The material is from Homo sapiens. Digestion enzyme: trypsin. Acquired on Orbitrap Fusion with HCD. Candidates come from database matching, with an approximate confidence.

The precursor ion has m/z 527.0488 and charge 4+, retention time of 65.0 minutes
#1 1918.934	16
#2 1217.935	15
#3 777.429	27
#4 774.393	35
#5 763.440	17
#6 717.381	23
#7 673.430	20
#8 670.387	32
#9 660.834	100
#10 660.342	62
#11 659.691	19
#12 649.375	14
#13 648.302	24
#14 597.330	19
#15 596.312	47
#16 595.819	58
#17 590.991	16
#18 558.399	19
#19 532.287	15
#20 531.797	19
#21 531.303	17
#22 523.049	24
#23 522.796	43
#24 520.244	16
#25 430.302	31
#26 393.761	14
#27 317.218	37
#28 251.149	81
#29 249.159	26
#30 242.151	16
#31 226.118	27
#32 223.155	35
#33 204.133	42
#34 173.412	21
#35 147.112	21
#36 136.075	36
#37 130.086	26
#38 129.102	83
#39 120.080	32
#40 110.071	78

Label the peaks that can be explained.
147.112 y1, 204.133 y2, 317.218 y3, 430.302 y4, 558.399 y5, 673.430 y6, 393.761 y7^2, 522.796 y9^2, 251.149 b2, 531.303 b9^2, 595.819 b10^2, 660.342 b11^2, 774.393 b13^2, 129.102 y1-18, 130.086 y1-17, 223.155 a2, 242.151 int LQ, 110.071 imm H

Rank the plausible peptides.
HLQLAIRNDEELN(deam)KLLGK
P(correct): 0.98

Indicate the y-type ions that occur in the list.
y1, y2, y3, y4, y5, y6, y7 and y9.

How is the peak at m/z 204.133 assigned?
m/z 204.133, ion y2, the last 2 residues (GK), charge 1+.

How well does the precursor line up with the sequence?
Computed m/z 527.0483, giving +1.0 ppm error.